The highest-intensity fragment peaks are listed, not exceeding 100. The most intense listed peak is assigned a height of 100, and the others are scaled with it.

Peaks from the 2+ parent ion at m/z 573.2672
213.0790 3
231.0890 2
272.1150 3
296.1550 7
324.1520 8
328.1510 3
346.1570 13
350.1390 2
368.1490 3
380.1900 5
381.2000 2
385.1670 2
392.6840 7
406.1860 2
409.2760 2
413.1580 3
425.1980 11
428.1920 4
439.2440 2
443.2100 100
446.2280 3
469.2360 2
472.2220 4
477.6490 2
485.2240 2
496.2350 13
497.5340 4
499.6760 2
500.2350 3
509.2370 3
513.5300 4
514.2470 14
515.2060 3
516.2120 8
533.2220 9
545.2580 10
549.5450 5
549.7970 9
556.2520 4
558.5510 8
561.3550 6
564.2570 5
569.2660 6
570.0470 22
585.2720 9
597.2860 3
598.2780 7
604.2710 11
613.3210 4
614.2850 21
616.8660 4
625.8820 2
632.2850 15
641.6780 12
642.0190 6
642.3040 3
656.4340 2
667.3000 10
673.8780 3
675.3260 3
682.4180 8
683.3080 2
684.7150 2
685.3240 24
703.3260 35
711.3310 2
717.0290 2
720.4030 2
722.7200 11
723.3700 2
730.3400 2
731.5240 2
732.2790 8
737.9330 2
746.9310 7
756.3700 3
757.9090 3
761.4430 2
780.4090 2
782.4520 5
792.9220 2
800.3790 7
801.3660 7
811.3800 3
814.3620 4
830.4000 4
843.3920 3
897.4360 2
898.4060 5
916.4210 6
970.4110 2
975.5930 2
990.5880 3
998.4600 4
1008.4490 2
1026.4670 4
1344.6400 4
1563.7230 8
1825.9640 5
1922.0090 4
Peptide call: SAASSEVAPPET (very strong, 99%)
Mods: none; Calculated mass: 1144.5248 Da; Precursor error: -4.3 ppm; Share of listed intensity explained: 47%; Backbone bonds with an ion: 7 of 11; Order taken from the database: S1-A3, S4-E6
Marked peaks:
324.1520	internal PPE
328.1510	y3-H2O
346.1570	y3
425.1980	y4-H2O
443.2100	y4
496.2350	y5-H2O
514.2470	y5
515.2060	b6-H2O
533.2220	b6
564.2570	precursor-H2O++
613.3210	y6
614.2850	b7-H2O
632.2850	b7
675.3260	a8
685.3240	b8-H2O
703.3260	b8
800.3790	b9
811.3800	y8-H2O
897.4360	b10
898.4060	y9-H2O
916.4210	y9
1008.4490	b11-H2O
1026.4670	b11

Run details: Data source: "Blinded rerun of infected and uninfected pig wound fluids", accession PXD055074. The sample was taken from Sus scrofa domesticus. Conditions of this sample: material: wound fluid from dressing; time: 24 hours post infection (day 1); extract: endogenous peptides (30 kDa filtrate). Digestion was done with trypsin. Acquisition was done on timsTOF HT.